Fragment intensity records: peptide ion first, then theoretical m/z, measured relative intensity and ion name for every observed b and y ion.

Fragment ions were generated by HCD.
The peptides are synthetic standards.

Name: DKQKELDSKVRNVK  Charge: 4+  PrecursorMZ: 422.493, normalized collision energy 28
```text
Mz 147.113 | height 163 | label y1
Mz 244.129 | height 140 | label b2
Mz 250.645 | height 47 | label b4++
Mz 277.512 | height 185 | label y7+++
Mz 308.200 | height 49 | label y5++
Mz 315.166 | height 315 | label b5++
Mz 315.854 | height 15 | label y8+++
Mz 353.549 | height 157 | label y9+++
Mz 371.708 | height 136 | label b6++
Mz 372.188 | height 102 | label b3
Mz 372.248 | height 44 | label y6++
Mz 396.563 | height 74 | label y10+++
Mz 415.764 | height 999 | label y7++
Mz 429.222 | height 280 | label b7++
Mz 439.261 | height 150 | label y11+++
Mz 443.249 | height 26 | label b11+++
Mz 473.277 | height 899 | label y8++
Mz 481.263 | height 99 | label b12+++
Mz 481.947 | height 320 | label y12+++
Mz 500.283 | height 115 | label b4
Mz 514.286 | height 268 | label b13+++
Mz 516.325 | height 34 | label y4
Mz 524.646 | height 122 | label y13+++
Mz 529.819 | height 802 | label y9++
Mz 536.785 | height 29 | label b9++
Mz 594.341 | height 322 | label y10++
Mz 615.394 | height 58 | label y5
Mz 629.325 | height 53 | label b5
Mz 658.388 | height 34 | label y11++
Mz 742.409 | height 13 | label b6
Mz 857.436 | height 41 | label b7
```

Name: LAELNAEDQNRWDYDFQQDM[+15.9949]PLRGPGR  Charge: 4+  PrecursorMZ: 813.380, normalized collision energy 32
```text
Mz 165.100 | height 6 | label y3++
Mz 175.119 | height 104 | label y1
Mz 185.128 | height 999 | label b2
Mz 271.662 | height 26 | label y5++
Mz 314.171 | height 605 | label b3
Mz 329.193 | height 41 | label y3
Mz 376.730 | height 112 | label y7++
Mz 386.215 | height 151 | label y4
Mz 427.255 | height 60 | label b4
Mz 450.248 | height 404 | label y8++
Mz 507.761 | height 34 | label y9++
Mz 541.298 | height 25 | label b5
Mz 571.790 | height 32 | label y10++
Mz 612.335 | height 31 | label b6
Mz 635.820 | height 46 | label y11++
Mz 709.354 | height 299 | label y12++
Mz 741.378 | height 13 | label b7
Mz 756.352 | height 31 | label y18+++
Mz 766.867 | height 41 | label y13++
Mz 778.360 | height 156 | label b13++
Mz 799.038 | height 168 | label y19+++
Mz 837.380 | height 170 | label y20+++
Mz 848.399 | height 132 | label y14++
Mz 880.395 | height 190 | label y21+++
Mz 904.074 | height 223 | label y22+++
Mz 905.912 | height 28 | label y15++
Mz 942.088 | height 400 | label y23+++
Mz 974.775 | height 30 | label b24+++
Mz 979.783 | height 250 | label y24+++
Mz 984.463 | height 25 | label b9
Mz 998.952 | height 53 | label y16++
Mz 1014.515 | height 20 | label y9
Mz 1022.797 | height 260 | label y25+++
Mz 1026.133 | height 85 | label b26+++
Mz 1046.476 | height 150 | label y26+++
```

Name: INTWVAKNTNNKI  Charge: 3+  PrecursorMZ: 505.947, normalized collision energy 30
```text
Mz 132.102 | height 121 | label y1
Mz 228.134 | height 514 | label b2
Mz 260.197 | height 100 | label y2
Mz 329.182 | height 114 | label b3
Mz 416.238 | height 80 | label y7++
Mz 451.756 | height 259 | label y8++
Mz 488.283 | height 54 | label y4
Mz 501.291 | height 428 | label y9++
Mz 594.330 | height 458 | label y10++
Mz 644.854 | height 736 | label y11++
Mz 685.367 | height 104 | label b6
Mz 692.870 | height 482 | label b12++
Mz 701.875 | height 999 | label y12++
Mz 703.373 | height 132 | label y6
Mz 831.468 | height 150 | label y7
Mz 902.505 | height 314 | label y8
Mz 1001.574 | height 200 | label y9
Mz 1187.653 | height 78 | label y10
```

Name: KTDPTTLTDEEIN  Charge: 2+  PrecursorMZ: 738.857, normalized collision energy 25
```text
Mz 133.061 | height 898 | label y1
Mz 230.150 | height 33 | label b2
Mz 246.145 | height 596 | label y2
Mz 345.177 | height 197 | label b3
Mz 375.187 | height 51 | label y3
Mz 379.208 | height 6 | label b7++
Mz 429.732 | height 10 | label b8++
Mz 442.230 | height 10 | label b4
Mz 504.230 | height 23 | label y4
Mz 543.277 | height 123 | label b5
Mz 551.767 | height 179 | label b10++
Mz 616.288 | height 609 | label b11++
Mz 619.257 | height 30 | label y5
Mz 644.325 | height 162 | label b6
Mz 672.830 | height 205 | label b12++
Mz 720.305 | height 102 | label y6
Mz 757.409 | height 335 | label b7
Mz 833.389 | height 43 | label y7
Mz 858.457 | height 129 | label b8
Mz 934.436 | height 19 | label y8
Mz 973.484 | height 86 | label b9
Mz 1102.526 | height 145 | label b10
Mz 1132.537 | height 33 | label y10
Mz 1231.569 | height 999 | label b11
Mz 1247.564 | height 6 | label y11
Mz 1344.653 | height 350 | label b12
```

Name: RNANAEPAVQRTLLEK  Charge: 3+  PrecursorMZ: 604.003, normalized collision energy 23
```text
Mz 147.113 | height 373 | label y1
Mz 276.155 | height 187 | label y2
Mz 377.186 | height 42 | label b7++
Mz 389.239 | height 51 | label y3
Mz 412.704 | height 52 | label b8++
Mz 456.231 | height 41 | label b4
Mz 493.803 | height 47 | label y8++
Mz 527.268 | height 122 | label b5
Mz 577.848 | height 999 | label y10++
Mz 656.311 | height 533 | label b6
Mz 711.384 | height 166 | label b13++
Mz 767.926 | height 458 | label b14++
Mz 824.401 | height 50 | label b8
Mz 832.447 | height 779 | label b15++
Mz 986.599 | height 58 | label y8
Mz 1154.689 | height 120 | label y10
```

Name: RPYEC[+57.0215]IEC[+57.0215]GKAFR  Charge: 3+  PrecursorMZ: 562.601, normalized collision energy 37
```text
Mz 175.119 | height 767 | label y1
Mz 254.161 | height 201 | label b2
Mz 369.689 | height 388 | label y6++
Mz 393.224 | height 409 | label y3
Mz 410.195 | height 133 | label b6++
Mz 417.224 | height 373 | label b3
Mz 521.319 | height 137 | label y4
Mz 546.267 | height 778 | label b4
Mz 578.341 | height 641 | label y5
Mz 706.298 | height 952 | label b5
Mz 738.372 | height 872 | label y6
Mz 819.382 | height 999 | label b6
Mz 867.414 | height 677 | label y7
Mz 948.424 | height 251 | label b7
```

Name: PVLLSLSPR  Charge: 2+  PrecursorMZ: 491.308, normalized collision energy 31
```text
Mz 175.119 | height 77 | label y1
Mz 197.128 | height 629 | label b2
Mz 310.213 | height 339 | label b3
Mz 359.204 | height 89 | label y3
Mz 423.297 | height 35 | label b4
Mz 472.288 | height 126 | label y4
Mz 559.320 | height 576 | label y5
Mz 672.404 | height 518 | label y6
Mz 785.488 | height 999 | label y7
Mz 884.556 | height 144 | label y8
```

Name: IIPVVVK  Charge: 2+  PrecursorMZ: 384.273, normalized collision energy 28
```text
Mz 147.113 | height 50 | label y1
Mz 227.175 | height 158 | label b2
Mz 246.181 | height 95 | label y2
Mz 271.189 | height 369 | label y5++
Mz 327.731 | height 3 | label y6++
Mz 345.250 | height 142 | label y3
Mz 444.318 | height 44 | label y4
Mz 541.371 | height 999 | label y5
Mz 654.455 | height 20 | label y6
```

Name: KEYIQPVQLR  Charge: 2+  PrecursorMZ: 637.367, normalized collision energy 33
```text
Mz 175.119 | height 97 | label y1
Mz 258.145 | height 113 | label b2
Mz 288.203 | height 33 | label y2
Mz 306.695 | height 4 | label y5++
Mz 370.724 | height 3 | label y6++
Mz 416.262 | height 46 | label y3
Mz 421.208 | height 143 | label b3
Mz 515.330 | height 33 | label y4
Mz 534.292 | height 92 | label b4
Mz 612.383 | height 999 | label y5
Mz 662.351 | height 74 | label b5
Mz 740.441 | height 579 | label y6
Mz 759.404 | height 4 | label b6
Mz 853.525 | height 382 | label y7
Mz 858.472 | height 14 | label b7
Mz 986.531 | height 9 | label b8
Mz 1016.589 | height 639 | label y8
Mz 1099.615 | height 10 | label b9
Mz 1145.631 | height 375 | label y9
```

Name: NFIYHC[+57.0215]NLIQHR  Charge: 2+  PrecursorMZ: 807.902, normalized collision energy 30
```text
Mz 175.119 | height 675 | label y1
Mz 262.119 | height 744 | label b2
Mz 375.203 | height 569 | label b3
Mz 539.272 | height 658 | label y8++
Mz 620.804 | height 367 | label y9++
Mz 677.346 | height 677 | label y10++
Mz 780.448 | height 306 | label y6
Mz 940.478 | height 999 | label y7
Mz 1077.537 | height 659 | label y8
Mz 1240.600 | height 621 | label y9
```

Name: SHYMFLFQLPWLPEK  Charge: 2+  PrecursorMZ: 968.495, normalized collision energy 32
```text
Mz 147.113 | height 127 | label y1
Mz 225.098 | height 962 | label b2
Mz 276.155 | height 51 | label y2
Mz 373.208 | height 999 | label y3
Mz 388.162 | height 747 | label b3
Mz 486.292 | height 143 | label y4
Mz 519.202 | height 204 | label b4
Mz 666.270 | height 260 | label b5
Mz 672.372 | height 23 | label y5
Mz 769.424 | height 538 | label y6
Mz 779.354 | height 230 | label b6
Mz 882.508 | height 112 | label y7
Mz 926.423 | height 161 | label b7
Mz 1010.567 | height 22 | label y8
Mz 1054.481 | height 211 | label b8
Mz 1157.635 | height 129 | label y9
Mz 1167.566 | height 269 | label b9
Mz 1270.719 | height 122 | label y10
Mz 1417.788 | height 93 | label y11
Mz 1450.698 | height 62 | label b11
Mz 1548.828 | height 88 | label y12
Mz 1563.782 | height 23 | label b12
Mz 1711.892 | height 92 | label y13
```

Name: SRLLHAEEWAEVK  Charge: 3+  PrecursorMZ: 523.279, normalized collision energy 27
```text
Mz 147.113 | height 459 | label y1
Mz 246.181 | height 470 | label y2
Mz 304.187 | height 633 | label b5++
Mz 339.706 | height 251 | label b6++
Mz 375.224 | height 76 | label y3
Mz 404.227 | height 255 | label b7++
Mz 446.261 | height 97 | label y4
Mz 468.749 | height 315 | label b8++
Mz 470.309 | height 204 | label b4
Mz 549.764 | height 70 | label y9++
Mz 561.788 | height 219 | label b9++
Mz 597.307 | height 491 | label b10++
Mz 632.340 | height 161 | label y5
Mz 661.828 | height 999 | label b11++
Mz 711.362 | height 137 | label b12++
Mz 761.383 | height 218 | label y6
Mz 807.447 | height 68 | label b7
Mz 890.425 | height 289 | label y7
Mz 936.490 | height 83 | label b8
Mz 961.463 | height 250 | label y8
```

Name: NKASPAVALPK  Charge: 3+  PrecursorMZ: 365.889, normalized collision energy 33
```text
Mz 147.113 | height 215 | label y1
Mz 243.145 | height 60 | label b2
Mz 244.166 | height 999 | label y2
Mz 249.637 | height 30 | label b5++
Mz 264.181 | height 5 | label y5++
Mz 285.156 | height 15 | label b6++
Mz 314.182 | height 56 | label b3
Mz 357.250 | height 94 | label y3
Mz 401.214 | height 375 | label b4
Mz 428.287 | height 160 | label y4
Mz 498.267 | height 22 | label b5
Mz 527.355 | height 77 | label y5
Mz 569.304 | height 156 | label b6
Mz 598.392 | height 27 | label y6
Mz 668.373 | height 14 | label b7
```

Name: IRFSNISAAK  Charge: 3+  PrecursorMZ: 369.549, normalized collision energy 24
```text
Mz 147.113 | height 160 | label y1
Mz 188.613 | height 36 | label y4++
Mz 218.150 | height 203 | label y2
Mz 245.155 | height 33 | label y5++
Mz 252.650 | height 11 | label b4++
Mz 270.192 | height 50 | label b2
Mz 289.187 | height 314 | label y3
Mz 309.672 | height 54 | label b5++
Mz 376.219 | height 869 | label y4
Mz 409.730 | height 24 | label b7++
Mz 417.261 | height 28 | label b3
Mz 489.303 | height 95 | label y5
Mz 497.277 | height 39 | label y9++
Mz 504.293 | height 111 | label b4
Mz 603.346 | height 21 | label y6
Mz 618.336 | height 999 | label b5
Mz 731.420 | height 73 | label b6
```